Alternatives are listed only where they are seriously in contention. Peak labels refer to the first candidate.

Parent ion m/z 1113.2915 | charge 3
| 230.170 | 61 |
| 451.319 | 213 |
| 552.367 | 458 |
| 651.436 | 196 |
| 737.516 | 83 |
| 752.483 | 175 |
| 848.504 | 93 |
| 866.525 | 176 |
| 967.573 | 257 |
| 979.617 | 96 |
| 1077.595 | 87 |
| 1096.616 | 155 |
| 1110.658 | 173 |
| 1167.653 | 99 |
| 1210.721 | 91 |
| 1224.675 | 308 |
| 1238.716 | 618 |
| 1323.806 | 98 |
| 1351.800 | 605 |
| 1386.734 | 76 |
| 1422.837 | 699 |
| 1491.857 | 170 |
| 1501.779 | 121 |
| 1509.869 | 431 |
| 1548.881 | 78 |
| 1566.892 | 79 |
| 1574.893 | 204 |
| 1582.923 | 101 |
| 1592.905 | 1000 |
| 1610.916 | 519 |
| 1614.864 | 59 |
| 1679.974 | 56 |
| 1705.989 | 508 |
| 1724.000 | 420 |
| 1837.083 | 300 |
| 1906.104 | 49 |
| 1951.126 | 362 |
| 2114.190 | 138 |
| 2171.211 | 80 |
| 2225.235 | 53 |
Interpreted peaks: 451.319: y1 +K[+304.2071], 552.367: y2 +T, 651.436: y3 +V, 752.483: y4 +T, 866.525: y5 +N, 967.573: y6 +T, 1096.616: y7 +E, 1167.653: y8 +A, 1224.675: y9 +G, 1501.779: y11 +NY, 1614.864: y12 +L, 737.516: b1 +[+304.2071]-K[+304.2071], 979.617: b3 +NQ, 1110.658: b4 +M, 1238.716: b5 +Q, 1351.800: b6 +I, 1422.837: b7 +A, 1509.869: b8 +S, 1610.916: b9 +T, 1724.000: b10 +L, 1837.083: b11 +L, 1951.126: b12 +N, 2114.190: b13 +Y, 2171.211: b14 +G, 1491.857: b8-18, 1592.905: b9-18, 1705.989: b10-18, 1077.595: b14-17^2, 2225.235: b15-17, 1210.721: a5, 1323.806: a6, 1582.923: a9
Best candidate: [+304.2071]-K[+304.2071]NQMQIASTLLNYGAETNTVTK[+304.2071] 0.99
Mods: a TMTpro tag on the N-terminus, a TMTpro tag on K1 and a TMTpro tag on K22 | Elemental formula: C127[13C]21H248N32[15N]6O45S | Precursor mass error: -0.2 ppm | Cleavages seen: 20 of 21

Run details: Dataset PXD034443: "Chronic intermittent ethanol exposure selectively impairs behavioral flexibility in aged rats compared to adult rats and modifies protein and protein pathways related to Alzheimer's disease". The sample is from Rattus norvegicus. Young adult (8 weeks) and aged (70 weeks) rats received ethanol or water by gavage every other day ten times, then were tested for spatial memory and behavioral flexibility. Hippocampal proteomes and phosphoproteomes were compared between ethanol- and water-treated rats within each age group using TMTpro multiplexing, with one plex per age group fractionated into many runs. The sample: material: hippocampus; time: young adult (8 weeks old at start); tmt mix: ethanol gavage and water gavage rats; fraction: 17. The enzyme used for digestion was trypsin. Note that the instrument was Q Exactive HF.